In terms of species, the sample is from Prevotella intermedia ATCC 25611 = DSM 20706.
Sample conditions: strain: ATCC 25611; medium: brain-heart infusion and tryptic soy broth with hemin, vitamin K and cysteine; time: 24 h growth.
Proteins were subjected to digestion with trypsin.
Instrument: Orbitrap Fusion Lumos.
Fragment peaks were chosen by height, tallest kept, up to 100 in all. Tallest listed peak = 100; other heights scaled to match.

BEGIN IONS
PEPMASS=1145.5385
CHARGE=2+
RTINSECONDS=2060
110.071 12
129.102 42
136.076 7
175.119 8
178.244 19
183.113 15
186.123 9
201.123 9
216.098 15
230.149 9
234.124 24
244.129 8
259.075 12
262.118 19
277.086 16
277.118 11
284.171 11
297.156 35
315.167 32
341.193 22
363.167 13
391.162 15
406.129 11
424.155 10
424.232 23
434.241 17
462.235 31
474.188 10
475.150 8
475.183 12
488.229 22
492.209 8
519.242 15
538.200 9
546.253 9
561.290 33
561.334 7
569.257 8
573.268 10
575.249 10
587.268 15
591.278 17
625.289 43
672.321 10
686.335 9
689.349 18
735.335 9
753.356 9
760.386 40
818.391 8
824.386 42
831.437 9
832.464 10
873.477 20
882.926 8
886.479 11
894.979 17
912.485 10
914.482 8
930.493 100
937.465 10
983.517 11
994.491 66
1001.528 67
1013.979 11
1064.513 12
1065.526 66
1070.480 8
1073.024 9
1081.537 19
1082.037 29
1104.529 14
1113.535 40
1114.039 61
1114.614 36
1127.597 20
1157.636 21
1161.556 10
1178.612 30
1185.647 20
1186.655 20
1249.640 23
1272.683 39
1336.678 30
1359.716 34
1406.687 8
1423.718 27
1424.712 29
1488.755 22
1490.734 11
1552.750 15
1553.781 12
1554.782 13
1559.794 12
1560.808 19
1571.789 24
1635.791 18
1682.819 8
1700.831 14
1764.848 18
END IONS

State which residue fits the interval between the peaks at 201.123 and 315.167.
The residue mass of asparagine (N) is 114.043, which matches the gap of 114.044.

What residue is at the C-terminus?
Lysine, written K.

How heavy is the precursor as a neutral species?
First m/z − 1.00728, then × 2: 2289.062 Da.

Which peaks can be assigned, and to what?
284.171 y2+ +HK; 341.193 y3+ +G; 488.229 y4+ +M[Oxidation]; 625.289 y5+ +H; 824.386 y7+ +AQ; 937.465 y8+ +L; 994.491 y9+ +G; 1065.526 y10+ +A; 1178.612 y11+ +L; 1249.640 y12+ +A; 1336.678 y13+ +S; 1423.718 y14+ +S; 1552.750 y15+ +E; 201.123 b2+ +VT; 315.167 b3+ +N; 462.235 b4+ +F; 591.278 b5+ +E; 129.102 y1-H2O+; 424.232 y4-CH4SO+; 561.290 y5-CH4SO+; 689.349 y6-CH4SO+; 760.386 y7-CH4SO+; 930.493 y9-CH4SO+; 1001.528 y10-CH4SO+; 1114.614 y11-CH4SO+; 1185.647 y12-CH4SO+; 1272.683 y13-CH4SO+; 1359.716 y14-CH4SO+; 1406.687 y14-NH3+; 1488.755 y15-CH4SO+; 1635.791 y16-CH4SO+; 183.113 b2-H2O+; 297.156 b3-H2O+; 573.268 b5-H2O+; 434.241 a4+; 1113.535 prec-CH4SO++; 363.167 internal TNF; 391.162 internal NFE; 406.129 internal EM[Oxidation]E; 424.155 internal FEM[Oxidation]; 492.209 internal TNFE; 538.200 internal NFEM[Oxidation]; 110.071 imm H; 1114.039 prec-CH4SO++ 13C; 1186.655 y12-CH4SO+ 13C; 1424.712 y14+ 13C

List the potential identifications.
VTNFEM[Oxidation]ESSALAGLAQHM[Oxidation]GHK
Probability correct: 90%